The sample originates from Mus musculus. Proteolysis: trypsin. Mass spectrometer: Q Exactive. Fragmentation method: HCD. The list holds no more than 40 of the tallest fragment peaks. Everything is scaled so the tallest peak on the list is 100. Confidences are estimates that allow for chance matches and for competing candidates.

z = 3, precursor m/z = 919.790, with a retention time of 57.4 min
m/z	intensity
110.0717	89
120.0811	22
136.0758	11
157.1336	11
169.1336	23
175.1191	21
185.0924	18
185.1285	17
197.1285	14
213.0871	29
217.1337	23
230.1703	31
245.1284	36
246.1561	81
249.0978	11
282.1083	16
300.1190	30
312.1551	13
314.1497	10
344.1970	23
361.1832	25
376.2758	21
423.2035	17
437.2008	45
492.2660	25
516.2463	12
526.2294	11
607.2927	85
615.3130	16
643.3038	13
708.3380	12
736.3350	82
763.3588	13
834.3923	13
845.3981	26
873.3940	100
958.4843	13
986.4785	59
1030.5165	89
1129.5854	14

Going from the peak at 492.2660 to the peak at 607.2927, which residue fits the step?
A gap of 115.0267 fits aspartate (D), residue mass 115.0269.

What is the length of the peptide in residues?
It contains 23 residues.

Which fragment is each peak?
175.1191 is y1, 246.1561 is y2, 361.1832 is y3, 763.3588 is y7, 834.3923 is y8, 1030.5165 is y10, 1129.5854 is y11, 492.2660 is b2, 607.2927 is b3, 736.3350 is b4, 873.3940 is b5, 437.2008 is b5²⁺, 986.4785 is b6, 643.3038 is b9²⁺, 708.3380 is a4, 845.3981 is a5, 958.4843 is a6, 169.1336 is int. VP-CO, 185.0924 is int. SP, 197.1285 is int. VP, 213.0871 is int. PD, 217.1337 is int. PF-CO, 245.1284 is int. PF, 282.1083 is int. PDS-H2O, 300.1190 is int. PDS, 344.1970 is int. PFV, 110.0717 is imm H, 120.0811 is imm F, 230.1703 is intact tag

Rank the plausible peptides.
(tmt)-FN(deam)DEHIPDSPFVVPVASLSDDAR - very high, 98%

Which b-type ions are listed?
b2, b3, b4, b5, b6 and b9.

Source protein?
Filamin-C (Flnc, Q8VHX6), residues 2388 to 2410.